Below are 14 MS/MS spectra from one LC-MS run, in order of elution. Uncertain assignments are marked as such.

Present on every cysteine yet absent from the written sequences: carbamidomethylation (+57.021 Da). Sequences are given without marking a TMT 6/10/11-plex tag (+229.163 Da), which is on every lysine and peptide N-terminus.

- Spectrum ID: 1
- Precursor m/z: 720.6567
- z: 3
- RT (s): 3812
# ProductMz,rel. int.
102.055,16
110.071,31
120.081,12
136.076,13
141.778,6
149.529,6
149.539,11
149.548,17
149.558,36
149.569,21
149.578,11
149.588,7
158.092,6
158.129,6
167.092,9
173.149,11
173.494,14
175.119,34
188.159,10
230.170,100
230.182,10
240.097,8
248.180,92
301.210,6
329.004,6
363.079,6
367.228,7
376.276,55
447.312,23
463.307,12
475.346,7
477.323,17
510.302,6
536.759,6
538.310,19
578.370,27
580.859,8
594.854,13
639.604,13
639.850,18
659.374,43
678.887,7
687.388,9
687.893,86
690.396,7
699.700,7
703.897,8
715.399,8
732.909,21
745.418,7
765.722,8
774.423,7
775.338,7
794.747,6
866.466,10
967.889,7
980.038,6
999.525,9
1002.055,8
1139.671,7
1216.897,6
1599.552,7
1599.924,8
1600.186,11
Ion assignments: no assignments
Peptide call: no confident match

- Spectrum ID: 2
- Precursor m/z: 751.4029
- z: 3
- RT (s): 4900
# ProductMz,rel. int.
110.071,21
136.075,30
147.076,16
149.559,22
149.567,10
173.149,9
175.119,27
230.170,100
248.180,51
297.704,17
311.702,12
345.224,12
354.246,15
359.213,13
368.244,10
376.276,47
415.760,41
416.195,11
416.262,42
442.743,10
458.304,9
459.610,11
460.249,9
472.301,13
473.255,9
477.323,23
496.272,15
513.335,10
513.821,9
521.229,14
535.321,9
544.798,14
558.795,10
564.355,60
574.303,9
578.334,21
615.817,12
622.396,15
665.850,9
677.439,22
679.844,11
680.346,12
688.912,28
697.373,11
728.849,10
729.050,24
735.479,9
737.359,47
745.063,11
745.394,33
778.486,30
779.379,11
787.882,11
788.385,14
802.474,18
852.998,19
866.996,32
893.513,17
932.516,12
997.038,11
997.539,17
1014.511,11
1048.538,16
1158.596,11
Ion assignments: no assignments
Peptide call: not identified

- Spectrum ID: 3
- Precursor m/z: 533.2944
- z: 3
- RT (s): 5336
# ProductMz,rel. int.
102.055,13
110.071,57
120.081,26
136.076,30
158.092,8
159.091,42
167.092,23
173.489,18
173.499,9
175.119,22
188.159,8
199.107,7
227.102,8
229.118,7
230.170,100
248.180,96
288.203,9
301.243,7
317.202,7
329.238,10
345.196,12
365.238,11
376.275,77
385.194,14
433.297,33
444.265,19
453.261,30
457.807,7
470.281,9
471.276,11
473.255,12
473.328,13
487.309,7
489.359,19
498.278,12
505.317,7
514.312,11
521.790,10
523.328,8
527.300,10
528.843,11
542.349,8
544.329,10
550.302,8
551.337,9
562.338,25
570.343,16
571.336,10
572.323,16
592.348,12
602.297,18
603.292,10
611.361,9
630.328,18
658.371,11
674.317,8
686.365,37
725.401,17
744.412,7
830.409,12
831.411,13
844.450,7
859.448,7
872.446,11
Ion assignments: no assignments
Peptide call: unknown

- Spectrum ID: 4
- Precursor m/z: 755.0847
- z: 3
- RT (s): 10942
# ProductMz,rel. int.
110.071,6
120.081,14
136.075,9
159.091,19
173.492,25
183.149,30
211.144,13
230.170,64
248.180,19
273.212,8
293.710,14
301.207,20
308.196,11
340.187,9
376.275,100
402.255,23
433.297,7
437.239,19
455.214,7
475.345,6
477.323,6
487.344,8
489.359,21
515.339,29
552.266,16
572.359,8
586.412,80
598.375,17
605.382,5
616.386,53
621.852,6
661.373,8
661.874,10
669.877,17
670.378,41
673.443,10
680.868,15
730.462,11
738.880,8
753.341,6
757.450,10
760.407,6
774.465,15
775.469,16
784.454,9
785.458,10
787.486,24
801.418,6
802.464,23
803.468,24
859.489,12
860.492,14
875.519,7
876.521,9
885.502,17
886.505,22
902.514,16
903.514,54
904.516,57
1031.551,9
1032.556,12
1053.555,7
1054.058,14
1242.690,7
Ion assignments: y4 = 784.454; y5 +T = 885.502; b6 = 859.489; imm. H = 110.071; imm. F = 120.081; imm. W = 159.091; tag ion = 230.170
Peptide call: LLMQGSFSVWTDHKR (45%); else M(ox)QEIRYVERSYVSK at M+1 (10%)
The evidence is split between these peptides.

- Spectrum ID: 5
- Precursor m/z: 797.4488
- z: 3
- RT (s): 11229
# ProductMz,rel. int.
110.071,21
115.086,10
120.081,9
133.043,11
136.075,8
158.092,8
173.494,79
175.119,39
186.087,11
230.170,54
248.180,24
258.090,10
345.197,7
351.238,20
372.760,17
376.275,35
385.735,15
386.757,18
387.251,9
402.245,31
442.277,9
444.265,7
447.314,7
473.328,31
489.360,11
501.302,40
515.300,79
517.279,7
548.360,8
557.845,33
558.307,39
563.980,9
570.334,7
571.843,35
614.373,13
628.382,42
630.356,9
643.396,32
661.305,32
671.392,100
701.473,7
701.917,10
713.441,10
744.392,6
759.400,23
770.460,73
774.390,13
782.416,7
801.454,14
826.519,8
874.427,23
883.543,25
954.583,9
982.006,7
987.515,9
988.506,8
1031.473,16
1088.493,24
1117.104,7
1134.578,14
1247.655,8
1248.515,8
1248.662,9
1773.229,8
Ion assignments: y1 +R = 175.119; y4 +AVG = 402.245; y6 +ID = 630.356; y7 +E = 759.400; y8 +D = 874.427; y9 +I = 987.515; y10 +F = 1134.578; y11 +L = 1247.655; b2 +KN = 701.473; b2++ = 351.238; b3++ +A = 386.757; b5++ +PC = 515.300; b6++ +I = 571.843; b7++ +L = 628.382; b8++ +F = 701.917; y1-NH3 = 158.092; imm. F = 120.081; imm. C(cam) = 133.043; tag ion = 230.170; y11 iso1 = 1248.662
Peptide call: KNAPCILFIDEIDAVGR at M+1 (90%)
Calculated mass: 2388.3241 Da
Explained intensity: 34%
Probable co-eluting peptide: DVGGIVLANACGPCIGQWDR (3+), giving b2 = 444.265; b4 = 558.307; y5 = 661.305; b5 = 671.392; b6 = 770.460; y6 = 774.390; b7 = 883.543; b8 = 954.583; y8 = 1031.473; y9 = 1088.493

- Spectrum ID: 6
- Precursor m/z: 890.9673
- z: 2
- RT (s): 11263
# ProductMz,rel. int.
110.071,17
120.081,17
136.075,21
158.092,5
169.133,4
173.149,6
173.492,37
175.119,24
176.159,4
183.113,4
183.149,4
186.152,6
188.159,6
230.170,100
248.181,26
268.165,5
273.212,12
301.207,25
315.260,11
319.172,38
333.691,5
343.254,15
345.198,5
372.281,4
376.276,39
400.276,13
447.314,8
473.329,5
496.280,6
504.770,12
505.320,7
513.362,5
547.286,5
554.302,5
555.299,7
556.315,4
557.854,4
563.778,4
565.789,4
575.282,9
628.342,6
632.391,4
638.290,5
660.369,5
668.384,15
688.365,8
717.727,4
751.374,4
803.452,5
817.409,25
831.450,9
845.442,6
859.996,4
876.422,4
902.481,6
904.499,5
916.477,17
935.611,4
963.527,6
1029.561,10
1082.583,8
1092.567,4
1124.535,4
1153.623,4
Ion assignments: y1 +R = 175.119; y3 +GS = 319.172; y6 +GFD = 638.290; y7 +L = 751.374; y9 +VI = 963.527; y10 +E = 1092.567; b1 +A = 301.207; b3 +CN = 575.282; b4 +L = 688.365; b5 +E = 817.409; b6 +V = 916.477; b7 +I = 1029.561; y1-NH3 = 158.092; a1 = 273.212; a3 = 547.286; a4 = 660.369; imm. F = 120.081; tag ion = 230.170
Peptide call: ACNLEVILGFDGSR at M+1 (90%)
Calculated mass: 1778.9188 Da
Explained intensity: 45%

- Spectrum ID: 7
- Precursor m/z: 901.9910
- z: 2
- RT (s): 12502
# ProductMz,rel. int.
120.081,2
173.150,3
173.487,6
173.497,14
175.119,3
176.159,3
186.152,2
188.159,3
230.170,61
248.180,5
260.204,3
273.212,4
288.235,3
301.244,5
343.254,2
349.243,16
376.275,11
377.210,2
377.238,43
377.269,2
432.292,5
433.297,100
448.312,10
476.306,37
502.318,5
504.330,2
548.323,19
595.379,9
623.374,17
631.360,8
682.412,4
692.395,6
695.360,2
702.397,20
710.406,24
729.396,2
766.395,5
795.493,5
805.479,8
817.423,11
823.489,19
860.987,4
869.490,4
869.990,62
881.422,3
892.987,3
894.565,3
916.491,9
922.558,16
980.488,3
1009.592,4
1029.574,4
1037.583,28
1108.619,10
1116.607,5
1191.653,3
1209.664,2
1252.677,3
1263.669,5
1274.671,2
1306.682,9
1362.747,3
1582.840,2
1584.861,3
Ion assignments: no assignments
Peptide call: no confident match

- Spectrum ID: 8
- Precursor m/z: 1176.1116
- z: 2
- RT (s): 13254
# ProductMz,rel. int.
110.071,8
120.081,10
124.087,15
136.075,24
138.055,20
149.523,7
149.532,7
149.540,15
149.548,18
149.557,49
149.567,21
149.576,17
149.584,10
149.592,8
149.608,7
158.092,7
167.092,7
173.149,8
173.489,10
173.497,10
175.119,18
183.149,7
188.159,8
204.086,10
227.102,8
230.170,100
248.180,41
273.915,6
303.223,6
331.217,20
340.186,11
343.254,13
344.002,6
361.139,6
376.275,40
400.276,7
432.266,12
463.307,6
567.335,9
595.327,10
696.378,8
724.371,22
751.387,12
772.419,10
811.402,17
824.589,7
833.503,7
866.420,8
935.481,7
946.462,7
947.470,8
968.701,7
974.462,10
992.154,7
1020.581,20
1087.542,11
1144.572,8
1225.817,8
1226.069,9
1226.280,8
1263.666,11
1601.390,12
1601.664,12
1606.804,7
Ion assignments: no assignments
Peptide call: unidentified
Some peaks fit a peptide that may have been co-isolated: TTYESYLGADYITAVANLR (2+), giving y1 = 175.119; b2 = 432.266; b3 = 595.327; b4 = 724.371; b5 = 811.402; b6 = 974.462; y9 = 1020.581; b8 = 1144.572; y12 = 1263.666

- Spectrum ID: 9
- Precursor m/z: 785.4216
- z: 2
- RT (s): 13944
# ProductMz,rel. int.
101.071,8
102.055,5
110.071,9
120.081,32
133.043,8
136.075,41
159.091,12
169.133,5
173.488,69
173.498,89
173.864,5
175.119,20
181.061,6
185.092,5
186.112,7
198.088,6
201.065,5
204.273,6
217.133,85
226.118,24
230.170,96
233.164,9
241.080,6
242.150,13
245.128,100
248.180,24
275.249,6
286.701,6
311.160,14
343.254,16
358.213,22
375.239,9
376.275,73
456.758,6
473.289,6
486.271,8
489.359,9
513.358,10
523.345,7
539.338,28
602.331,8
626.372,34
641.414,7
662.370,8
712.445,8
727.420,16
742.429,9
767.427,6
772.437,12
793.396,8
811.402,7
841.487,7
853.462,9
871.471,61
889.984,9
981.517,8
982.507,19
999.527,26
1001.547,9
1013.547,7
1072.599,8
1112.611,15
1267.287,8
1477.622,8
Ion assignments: no assignments
Peptide call: unidentified

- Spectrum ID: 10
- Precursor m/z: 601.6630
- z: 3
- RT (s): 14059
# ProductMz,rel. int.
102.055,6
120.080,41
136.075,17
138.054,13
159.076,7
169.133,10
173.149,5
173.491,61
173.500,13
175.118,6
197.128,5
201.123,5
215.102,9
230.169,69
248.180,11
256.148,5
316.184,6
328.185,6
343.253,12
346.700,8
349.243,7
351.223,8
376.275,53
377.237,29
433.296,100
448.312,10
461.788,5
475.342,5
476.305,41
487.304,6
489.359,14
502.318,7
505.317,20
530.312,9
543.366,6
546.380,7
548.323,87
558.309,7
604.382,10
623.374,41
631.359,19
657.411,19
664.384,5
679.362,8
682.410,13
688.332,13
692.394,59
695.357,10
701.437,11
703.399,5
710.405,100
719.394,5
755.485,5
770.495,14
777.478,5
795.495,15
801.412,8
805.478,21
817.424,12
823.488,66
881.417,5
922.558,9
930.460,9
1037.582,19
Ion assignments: y1 +K = 376.275; y2 +E = 505.317; b1 +L = 343.253; b4 +MAF = 692.394; b5 +L = 805.478; y2-H2O = 487.304; y5-H2O = 817.424; imm. E = 102.055; imm. F = 120.080; imm. Y = 136.075; tag ion = 230.169
Peptide call: LMAFLYTNDEK (70%)

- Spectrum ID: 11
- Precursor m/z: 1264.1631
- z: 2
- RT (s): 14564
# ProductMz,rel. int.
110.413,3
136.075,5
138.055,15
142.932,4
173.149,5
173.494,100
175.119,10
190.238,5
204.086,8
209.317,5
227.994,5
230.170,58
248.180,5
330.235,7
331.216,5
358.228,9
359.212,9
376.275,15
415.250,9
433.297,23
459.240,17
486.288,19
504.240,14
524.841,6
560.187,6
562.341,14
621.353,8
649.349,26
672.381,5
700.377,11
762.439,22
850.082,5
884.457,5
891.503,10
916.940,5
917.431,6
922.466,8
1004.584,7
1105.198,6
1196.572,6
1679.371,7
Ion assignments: no assignments
Peptide call: unassigned
Some peaks fit a peptide that may have been co-isolated: GAGAYICGEETALIESIEGK (2+), giving b2 = 358.228; y1 = 376.275; b3 = 415.250; y2 = 433.297; b4 = 486.288; y3 = 562.341; b5 = 649.349; b6 = 762.439; y6 = 891.503; b7 = 922.466; y7 = 1004.584

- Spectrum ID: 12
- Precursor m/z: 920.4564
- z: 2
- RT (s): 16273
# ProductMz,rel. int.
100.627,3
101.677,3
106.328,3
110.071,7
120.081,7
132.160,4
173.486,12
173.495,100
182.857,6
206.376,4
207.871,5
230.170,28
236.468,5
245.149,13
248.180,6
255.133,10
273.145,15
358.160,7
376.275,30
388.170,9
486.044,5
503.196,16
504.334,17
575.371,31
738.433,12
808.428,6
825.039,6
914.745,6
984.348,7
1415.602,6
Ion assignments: no assignments
Peptide call: not identified

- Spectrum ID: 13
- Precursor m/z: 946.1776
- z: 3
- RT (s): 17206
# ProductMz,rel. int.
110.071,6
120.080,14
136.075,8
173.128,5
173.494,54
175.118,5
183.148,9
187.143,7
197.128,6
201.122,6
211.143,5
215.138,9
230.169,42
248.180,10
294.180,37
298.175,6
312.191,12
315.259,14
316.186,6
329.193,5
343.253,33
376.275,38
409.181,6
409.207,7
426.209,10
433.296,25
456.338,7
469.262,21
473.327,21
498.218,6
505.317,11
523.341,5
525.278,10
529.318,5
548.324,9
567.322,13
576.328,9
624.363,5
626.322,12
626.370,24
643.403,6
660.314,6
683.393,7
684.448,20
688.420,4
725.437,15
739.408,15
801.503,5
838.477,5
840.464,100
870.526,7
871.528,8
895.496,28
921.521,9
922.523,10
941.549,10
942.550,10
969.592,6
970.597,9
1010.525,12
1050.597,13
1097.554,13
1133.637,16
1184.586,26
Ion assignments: no assignments
Peptide call: none found

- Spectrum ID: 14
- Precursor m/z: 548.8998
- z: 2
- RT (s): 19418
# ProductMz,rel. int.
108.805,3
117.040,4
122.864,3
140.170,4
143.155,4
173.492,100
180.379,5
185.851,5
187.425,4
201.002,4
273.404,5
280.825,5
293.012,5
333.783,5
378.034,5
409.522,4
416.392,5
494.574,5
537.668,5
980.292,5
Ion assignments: no assignments
Peptide call: no reliable match

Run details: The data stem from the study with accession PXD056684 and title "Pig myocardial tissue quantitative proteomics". The sample analysed here came from Sus scrofa domesticus. The sample: strain: Large White; material: myocardial tissue. The sample was digested using trypsin. Tandem mass spectra were obtained on Orbitrap Fusion by means of HCD fragmentation.